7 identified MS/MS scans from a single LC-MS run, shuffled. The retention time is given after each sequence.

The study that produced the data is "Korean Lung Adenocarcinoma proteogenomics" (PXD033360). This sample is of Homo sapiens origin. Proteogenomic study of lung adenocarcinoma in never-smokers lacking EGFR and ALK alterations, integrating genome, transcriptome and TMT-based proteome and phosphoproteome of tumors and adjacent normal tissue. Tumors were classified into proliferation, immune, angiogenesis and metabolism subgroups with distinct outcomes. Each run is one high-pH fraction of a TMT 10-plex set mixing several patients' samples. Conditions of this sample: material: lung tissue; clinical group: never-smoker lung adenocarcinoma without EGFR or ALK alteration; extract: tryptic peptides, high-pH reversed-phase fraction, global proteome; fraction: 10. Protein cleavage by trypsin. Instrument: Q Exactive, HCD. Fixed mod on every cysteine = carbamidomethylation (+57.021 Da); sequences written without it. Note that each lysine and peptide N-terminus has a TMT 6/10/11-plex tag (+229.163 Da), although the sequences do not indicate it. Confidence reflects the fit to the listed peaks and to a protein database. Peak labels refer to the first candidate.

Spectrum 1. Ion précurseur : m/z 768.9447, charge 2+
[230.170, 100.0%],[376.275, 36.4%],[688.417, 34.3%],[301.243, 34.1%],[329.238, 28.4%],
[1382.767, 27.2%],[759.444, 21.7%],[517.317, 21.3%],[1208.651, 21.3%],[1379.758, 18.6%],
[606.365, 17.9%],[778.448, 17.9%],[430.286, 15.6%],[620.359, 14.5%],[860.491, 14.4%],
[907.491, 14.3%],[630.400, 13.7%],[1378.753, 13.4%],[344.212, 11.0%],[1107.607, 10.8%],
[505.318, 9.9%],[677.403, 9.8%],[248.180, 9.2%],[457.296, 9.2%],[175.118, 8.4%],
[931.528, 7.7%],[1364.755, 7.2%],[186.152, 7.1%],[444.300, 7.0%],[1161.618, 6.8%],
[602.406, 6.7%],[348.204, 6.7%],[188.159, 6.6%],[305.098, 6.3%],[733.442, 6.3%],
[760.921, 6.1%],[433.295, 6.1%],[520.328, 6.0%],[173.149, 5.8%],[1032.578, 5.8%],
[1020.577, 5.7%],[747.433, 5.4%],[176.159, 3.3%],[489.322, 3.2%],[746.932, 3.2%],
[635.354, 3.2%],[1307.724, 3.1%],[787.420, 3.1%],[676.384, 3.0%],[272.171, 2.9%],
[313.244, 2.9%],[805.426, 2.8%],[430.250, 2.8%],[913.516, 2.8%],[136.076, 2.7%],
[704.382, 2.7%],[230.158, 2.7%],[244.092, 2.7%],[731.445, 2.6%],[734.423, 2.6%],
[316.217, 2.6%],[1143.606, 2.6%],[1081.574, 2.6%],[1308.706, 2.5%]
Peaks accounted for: 376.275: y1 | 505.318: y2 | 606.365: y3 | 677.403: y4 | 778.448: y5 | 907.491: y6 | 1020.577: y7 | 1107.607: y8 | 1208.651: y9 | 329.238: b1 | 430.286: b2 | 517.317: b3 | 630.400: b4 | 759.444: b5 | 860.491: b6 | 931.528: b7 | 1032.578: b8 | 1161.618: b9 | 913.516: b7-H2O | 1143.606: b9-H2O | 301.243: a1 | 489.322: a3 | 602.406: a4 | 731.445: a5 | 230.170: tag ion
Proposed peptide: VTSLETATEK (99%)
tR = 119.4 min

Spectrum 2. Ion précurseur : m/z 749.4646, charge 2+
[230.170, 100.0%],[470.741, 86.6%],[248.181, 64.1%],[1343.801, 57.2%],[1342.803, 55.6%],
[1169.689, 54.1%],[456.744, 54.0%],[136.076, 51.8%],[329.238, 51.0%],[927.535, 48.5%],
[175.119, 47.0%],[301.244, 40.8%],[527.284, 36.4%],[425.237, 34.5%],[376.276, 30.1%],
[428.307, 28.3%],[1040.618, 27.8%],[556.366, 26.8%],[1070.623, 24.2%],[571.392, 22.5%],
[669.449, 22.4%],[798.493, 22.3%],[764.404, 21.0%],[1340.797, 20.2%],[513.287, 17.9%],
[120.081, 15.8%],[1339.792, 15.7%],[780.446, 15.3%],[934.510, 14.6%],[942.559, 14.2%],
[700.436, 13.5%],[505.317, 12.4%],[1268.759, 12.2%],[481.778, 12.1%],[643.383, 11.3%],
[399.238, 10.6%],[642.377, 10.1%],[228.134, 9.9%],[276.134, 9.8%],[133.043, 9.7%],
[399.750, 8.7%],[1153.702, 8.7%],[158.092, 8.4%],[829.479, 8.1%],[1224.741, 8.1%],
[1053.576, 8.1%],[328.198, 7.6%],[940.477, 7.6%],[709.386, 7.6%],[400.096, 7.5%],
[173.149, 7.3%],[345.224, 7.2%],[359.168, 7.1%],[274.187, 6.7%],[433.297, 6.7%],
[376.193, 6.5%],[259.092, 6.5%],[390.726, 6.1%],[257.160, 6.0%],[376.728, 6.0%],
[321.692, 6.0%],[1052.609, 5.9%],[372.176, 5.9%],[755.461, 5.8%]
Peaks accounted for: 175.119: y1 | 274.187: y2 | 345.224: y3 | 571.392: y5 | 700.436: y6 | 829.479: y7 | 942.559: y8 | 1070.623: y9 | 1169.689: y10 | 329.238: b1 | 428.307: b2 | 556.366: b3 | 669.449: b4 | 798.493: b5 | 927.535: b6 | 1040.618: b7 | 1153.702: b8 | 1224.741: b9 | 158.092: y1-NH3 | 257.160: y2-NH3 | 328.198: y3-NH3 | 1052.609: y9-H2O | 301.244: a1 | 372.176: int. LEE | 230.170: tag ion
Proposed peptide: VVQLEELLAVR (99%)
tR = 167.8 min

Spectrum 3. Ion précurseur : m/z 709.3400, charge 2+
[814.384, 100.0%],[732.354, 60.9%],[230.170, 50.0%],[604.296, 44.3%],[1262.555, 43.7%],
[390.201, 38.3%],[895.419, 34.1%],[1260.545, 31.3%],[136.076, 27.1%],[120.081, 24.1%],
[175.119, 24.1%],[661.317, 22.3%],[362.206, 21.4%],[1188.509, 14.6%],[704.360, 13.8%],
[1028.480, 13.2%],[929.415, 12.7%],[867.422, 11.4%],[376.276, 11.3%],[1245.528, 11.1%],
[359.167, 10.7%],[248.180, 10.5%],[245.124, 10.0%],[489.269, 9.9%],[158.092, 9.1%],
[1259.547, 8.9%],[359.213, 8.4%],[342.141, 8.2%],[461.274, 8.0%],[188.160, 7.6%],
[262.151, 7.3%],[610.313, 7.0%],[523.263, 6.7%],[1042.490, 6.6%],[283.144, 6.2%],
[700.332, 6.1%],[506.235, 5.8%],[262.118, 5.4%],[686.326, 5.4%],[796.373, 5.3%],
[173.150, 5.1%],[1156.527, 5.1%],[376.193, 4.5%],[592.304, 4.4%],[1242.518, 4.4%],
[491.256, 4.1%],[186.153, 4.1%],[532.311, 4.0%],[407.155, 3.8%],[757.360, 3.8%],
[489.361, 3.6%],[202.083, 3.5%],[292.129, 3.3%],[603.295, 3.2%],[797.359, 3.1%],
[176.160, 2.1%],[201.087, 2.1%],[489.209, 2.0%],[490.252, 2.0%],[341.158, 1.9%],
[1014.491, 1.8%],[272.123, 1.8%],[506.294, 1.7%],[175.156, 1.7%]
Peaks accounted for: 175.119: y1 | 262.151: y2 | 376.193: y3 | 523.263: y4 | 686.326: y5 | 757.360: y6 | 814.384: y7 | 929.415: y8 | 1028.480: y9 | 390.201: b1 | 489.269: b2 | 604.296: b3 | 661.317: b4 | 732.354: b5 | 895.419: b6 | 1042.490: b7 | 1156.527: b8 | 158.092: y1-NH3 | 245.124: y2-NH3 | 359.167: y3-NH3 | 506.235: y4-NH3 | 796.373: y7-H2O | 797.359: y7-NH3 | 362.206: a1 | 461.274: a2 | 704.360: a5 | 867.422: a6 | 1014.491: a7 | 700.332: precursor-H2O++ | 202.083: int. NS | 262.118: int. FN | 272.123: int. VDG | 292.129: int. GAY | 407.155: int. DGAY | 120.081: immonium F | 136.076: immonium Y | 230.170: tag ion
Proposed peptide: CVDGAYFNSR (99%)
tR = 111.0 min

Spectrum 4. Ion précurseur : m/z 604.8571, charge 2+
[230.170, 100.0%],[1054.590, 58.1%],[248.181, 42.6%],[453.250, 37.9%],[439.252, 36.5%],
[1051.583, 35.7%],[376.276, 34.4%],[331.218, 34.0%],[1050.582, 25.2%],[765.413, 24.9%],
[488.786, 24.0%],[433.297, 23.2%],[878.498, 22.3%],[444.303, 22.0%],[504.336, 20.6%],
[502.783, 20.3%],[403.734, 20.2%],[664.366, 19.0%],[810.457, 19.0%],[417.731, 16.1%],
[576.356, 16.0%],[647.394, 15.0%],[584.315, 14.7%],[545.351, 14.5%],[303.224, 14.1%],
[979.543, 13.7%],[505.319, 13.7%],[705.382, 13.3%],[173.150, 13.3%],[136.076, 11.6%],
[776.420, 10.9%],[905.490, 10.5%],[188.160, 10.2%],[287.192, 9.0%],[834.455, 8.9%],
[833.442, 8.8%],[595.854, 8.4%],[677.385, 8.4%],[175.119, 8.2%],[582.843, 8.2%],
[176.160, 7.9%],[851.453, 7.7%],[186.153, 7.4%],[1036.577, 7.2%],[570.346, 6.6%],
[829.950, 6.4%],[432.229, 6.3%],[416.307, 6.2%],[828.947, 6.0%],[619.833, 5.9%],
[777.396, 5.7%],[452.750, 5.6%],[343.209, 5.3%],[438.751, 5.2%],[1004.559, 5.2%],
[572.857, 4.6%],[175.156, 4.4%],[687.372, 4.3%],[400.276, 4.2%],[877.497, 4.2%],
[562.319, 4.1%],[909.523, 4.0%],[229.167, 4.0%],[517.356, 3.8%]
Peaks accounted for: 376.276: y1 | 433.297: y2 | 504.336: y3 | 664.366: y4 | 765.413: y5 | 878.498: y6 | 331.218: b1 | 444.303: b2 | 545.351: b3 | 705.382: b4 | 776.420: b5 | 833.442: b6 | 687.372: b4-H2O | 303.224: a1 | 416.307: a2 | 517.356: a3 | 677.385: a4 | 595.854: precursor-H2O++ | 230.170: tag ion
Proposed peptide: TLTCAGK (99%)
tR = 93.4 min

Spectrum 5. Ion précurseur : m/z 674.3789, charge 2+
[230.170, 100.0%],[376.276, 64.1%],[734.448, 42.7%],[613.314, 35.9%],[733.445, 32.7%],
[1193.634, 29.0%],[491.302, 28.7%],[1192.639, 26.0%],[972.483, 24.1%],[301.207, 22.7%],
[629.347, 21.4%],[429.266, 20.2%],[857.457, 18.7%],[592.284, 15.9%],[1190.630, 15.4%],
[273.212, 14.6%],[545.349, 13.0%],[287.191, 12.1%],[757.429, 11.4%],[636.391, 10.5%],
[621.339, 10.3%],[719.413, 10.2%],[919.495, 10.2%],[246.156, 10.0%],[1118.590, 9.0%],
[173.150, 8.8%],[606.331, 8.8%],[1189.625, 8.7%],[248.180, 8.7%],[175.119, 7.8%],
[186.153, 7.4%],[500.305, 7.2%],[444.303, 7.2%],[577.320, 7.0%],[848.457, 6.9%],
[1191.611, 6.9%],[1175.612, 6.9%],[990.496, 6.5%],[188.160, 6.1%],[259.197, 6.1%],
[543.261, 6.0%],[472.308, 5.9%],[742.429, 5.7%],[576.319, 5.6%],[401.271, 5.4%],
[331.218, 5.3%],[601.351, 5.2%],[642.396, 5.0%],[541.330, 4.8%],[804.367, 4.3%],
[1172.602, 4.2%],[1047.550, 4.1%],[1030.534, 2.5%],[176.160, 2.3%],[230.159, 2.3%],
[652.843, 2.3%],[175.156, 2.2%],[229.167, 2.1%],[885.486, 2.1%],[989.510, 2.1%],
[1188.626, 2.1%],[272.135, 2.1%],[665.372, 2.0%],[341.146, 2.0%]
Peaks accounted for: 376.276: y1 | 491.302: y2 | 606.331: y3 | 719.413: y4 | 848.457: y5 | 919.495: y6 | 1047.550: y7 | 301.207: b1 | 429.266: b2 | 500.305: b3 | 629.347: b4 | 742.429: b5 | 857.457: b6 | 972.483: b7 | 1030.534: y7-NH3 | 273.212: a1 | 401.271: a2 | 472.308: a3 | 601.351: a4 | 665.372: precursor-H2O++ | 230.170: tag ion
Proposed peptide: AQAELDDK (99%)
tR = 97.1 min

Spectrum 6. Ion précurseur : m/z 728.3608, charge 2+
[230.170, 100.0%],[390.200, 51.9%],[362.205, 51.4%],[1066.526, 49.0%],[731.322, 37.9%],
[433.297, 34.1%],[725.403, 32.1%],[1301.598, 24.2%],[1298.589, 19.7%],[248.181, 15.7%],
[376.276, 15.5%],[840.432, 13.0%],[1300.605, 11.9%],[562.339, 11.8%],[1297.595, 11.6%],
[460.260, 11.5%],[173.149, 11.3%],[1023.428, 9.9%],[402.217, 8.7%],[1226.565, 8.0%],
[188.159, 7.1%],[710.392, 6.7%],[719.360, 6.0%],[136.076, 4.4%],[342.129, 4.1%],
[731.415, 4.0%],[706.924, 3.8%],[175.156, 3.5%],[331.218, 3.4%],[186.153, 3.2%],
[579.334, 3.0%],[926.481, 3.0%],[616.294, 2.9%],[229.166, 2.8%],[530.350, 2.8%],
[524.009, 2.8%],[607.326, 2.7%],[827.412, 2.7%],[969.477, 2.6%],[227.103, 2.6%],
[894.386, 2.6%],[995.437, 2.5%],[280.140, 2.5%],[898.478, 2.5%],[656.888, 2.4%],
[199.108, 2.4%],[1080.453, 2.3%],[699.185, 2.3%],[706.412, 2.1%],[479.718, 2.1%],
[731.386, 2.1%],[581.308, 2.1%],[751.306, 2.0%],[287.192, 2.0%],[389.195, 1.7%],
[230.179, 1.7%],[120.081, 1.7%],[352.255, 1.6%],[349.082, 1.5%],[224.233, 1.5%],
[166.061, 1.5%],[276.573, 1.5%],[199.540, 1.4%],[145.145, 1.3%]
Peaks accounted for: 376.276: y1 | 433.297: y2 | 562.339: y3 | 725.403: y4 | 840.432: y5 | 969.477: y6 | 1066.526: y7 | 390.200: b1 | 616.294: b3 | 731.322: b4 | 894.386: b5 | 1023.428: b6 | 1080.453: b7 | 362.205: a1 | 995.437: a6 | 719.360: precursor-H2O++ | 199.108: int. PE-CO | 227.103: int. PE | 342.129: int. PED | 136.076: immonium Y | 230.170: tag ion
Proposed peptide: CPEDYEGK (99%)
tR = 97.4 min

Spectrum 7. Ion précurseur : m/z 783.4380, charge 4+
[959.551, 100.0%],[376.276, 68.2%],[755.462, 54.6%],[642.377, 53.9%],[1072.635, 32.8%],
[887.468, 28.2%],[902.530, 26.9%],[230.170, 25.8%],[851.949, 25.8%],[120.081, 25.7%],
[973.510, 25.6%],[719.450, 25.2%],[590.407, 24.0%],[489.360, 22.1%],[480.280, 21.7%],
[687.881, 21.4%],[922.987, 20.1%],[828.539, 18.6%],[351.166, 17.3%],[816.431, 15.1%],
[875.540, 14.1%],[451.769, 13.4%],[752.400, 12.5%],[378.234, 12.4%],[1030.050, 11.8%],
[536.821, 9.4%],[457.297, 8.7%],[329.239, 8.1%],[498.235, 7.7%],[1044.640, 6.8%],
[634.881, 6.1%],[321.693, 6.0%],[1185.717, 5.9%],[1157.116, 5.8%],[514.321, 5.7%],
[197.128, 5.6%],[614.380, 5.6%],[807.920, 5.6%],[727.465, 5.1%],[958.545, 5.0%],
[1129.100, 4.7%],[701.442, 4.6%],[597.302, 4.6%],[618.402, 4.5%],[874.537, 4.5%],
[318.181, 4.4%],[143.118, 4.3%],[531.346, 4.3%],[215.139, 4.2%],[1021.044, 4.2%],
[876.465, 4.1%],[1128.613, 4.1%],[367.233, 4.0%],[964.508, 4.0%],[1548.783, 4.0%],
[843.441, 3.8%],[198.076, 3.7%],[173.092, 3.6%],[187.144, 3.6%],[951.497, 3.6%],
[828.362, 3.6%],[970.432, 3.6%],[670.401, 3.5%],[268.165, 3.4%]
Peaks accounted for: 376.276: y1 | 489.360: y2 | 590.407: y3 | 719.450: y4 | 875.540: y6 | 687.881: y11++ | 752.400: y12++ | 816.431: y13++ | 851.949: y14++ | 887.468: y15++ | 922.987: y16++ | 973.510: y17++ | 1030.050: y18++ | 329.239: b1 | 457.297: b2 | 514.321: b3 | 642.377: b4 | 755.462: b5 | 902.530: b6 | 959.551: b7 | 1072.635: b8 | 1185.717: b9 | 1157.116: b21++ | 701.442: y4-H2O | 807.920: y13-NH3++ | 843.441: y14-NH3++ | 964.508: y17-H2O++ | 1021.044: y18-H2O++ | 614.380: a4 | 727.465: a5 | 874.537: a6 | 1044.640: a8 | 173.092: int. TA | 187.144: int. LT-CO | 197.128: int. LT-H2O | 215.139: int. LT | 318.181: int. LFG | 120.081: immonium F | 230.170: tag ion
Proposed peptide: VQGQLFGILTAAAQEGGRNDGVETIK (99%)
tR = 163.9 min